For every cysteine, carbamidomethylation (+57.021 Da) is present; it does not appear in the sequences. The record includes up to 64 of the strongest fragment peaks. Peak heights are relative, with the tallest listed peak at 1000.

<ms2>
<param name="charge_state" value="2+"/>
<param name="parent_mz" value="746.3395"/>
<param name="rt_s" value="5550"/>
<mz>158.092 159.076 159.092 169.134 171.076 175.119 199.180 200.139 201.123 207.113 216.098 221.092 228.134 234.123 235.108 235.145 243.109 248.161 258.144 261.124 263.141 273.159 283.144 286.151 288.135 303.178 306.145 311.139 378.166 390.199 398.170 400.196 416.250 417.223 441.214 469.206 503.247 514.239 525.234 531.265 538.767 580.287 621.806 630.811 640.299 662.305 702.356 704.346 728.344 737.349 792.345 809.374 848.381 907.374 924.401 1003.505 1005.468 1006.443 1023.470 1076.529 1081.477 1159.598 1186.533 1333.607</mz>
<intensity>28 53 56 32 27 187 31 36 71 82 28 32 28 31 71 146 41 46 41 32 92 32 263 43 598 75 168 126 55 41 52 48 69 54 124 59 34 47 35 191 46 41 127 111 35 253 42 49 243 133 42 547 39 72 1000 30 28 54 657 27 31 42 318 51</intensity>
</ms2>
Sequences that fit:
1. ASFYVDFMNNQR (0.99)
Formula: C66H94N18O20S
Monoisotopic mass: 1490.6612 Da
Mass error: +2.1 ppm
Explained intensity: 77%
Backbone bonds with an ion: 10 of 11
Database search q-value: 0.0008
Observed mass: 1490.664 Da
Termini: one end was not made by the enzyme
Stretches of unproven order: A1-S2
Matched peaks: {"158.092": "y1-NH3", "159.076": "b2", "175.119": "y1", "207.113": "int. SF-CO", "235.108": "int. SF", "235.145": "int. YV-CO", "243.109": "int. NQ", "263.141": "int. YV", "283.144": "int. FY-CO", "286.151": "y2-NH3", "288.135": "b3-H2O", "303.178": "y2", "306.145": "b3", "311.139": "int. FY", "378.166": "int. YVD", "398.170": "int. SFY", "400.196": "y3-NH3", "417.223": "y3", "441.214": "a4", "469.206": "b4", "514.239": "y4-NH3", "525.234": "int. FYVD", "531.265": "y4", "662.305": "y5", "792.345": "y6-NH3", "809.374": "y6", "907.374": "y7-NH3", "924.401": "y7", "1005.468": "y8-H2O", "1006.443": "y8-NH3", "1023.470": "y8", "1186.533": "y9", "1333.607": "y10"}

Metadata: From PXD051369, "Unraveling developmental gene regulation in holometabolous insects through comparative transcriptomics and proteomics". The sample under study is from Bombyx mori. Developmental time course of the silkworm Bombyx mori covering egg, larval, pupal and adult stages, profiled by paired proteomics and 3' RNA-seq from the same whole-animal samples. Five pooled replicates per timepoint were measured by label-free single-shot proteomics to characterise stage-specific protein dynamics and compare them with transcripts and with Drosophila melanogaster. Sample details: material: whole animal; time: egg, freshly laid (white); stage: egg. Enzymatic digestion was performed using trypsin. Instrument: Orbitrap Exploris 480; fragmentation: HCD.